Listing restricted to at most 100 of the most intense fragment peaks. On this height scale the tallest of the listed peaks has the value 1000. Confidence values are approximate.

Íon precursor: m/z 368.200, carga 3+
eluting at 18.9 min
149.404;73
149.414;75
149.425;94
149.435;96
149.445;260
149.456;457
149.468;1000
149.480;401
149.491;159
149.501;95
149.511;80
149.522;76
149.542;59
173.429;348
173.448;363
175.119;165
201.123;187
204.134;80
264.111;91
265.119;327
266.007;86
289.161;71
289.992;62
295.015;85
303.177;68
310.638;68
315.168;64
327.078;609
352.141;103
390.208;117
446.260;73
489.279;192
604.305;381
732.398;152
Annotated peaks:
175.119 → y1
289.161 → y2
390.208 → y3
489.279 → y4
604.305 → y5
732.398 → y6
Shortlist:
- AADIKDVTNR [secure]
PTMs: none
Theoretical neutral mass: 1101.5778 Da
Intensity explained: 16%
Bonds covered: 6 of 9
Residues the ladder does not order: A1-I4

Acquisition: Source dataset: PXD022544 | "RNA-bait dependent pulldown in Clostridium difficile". The biological material was derived from Clostridioides difficile 630. Digested with trypsin. MS instrument: Orbitrap Fusion | fragmentation: HCD.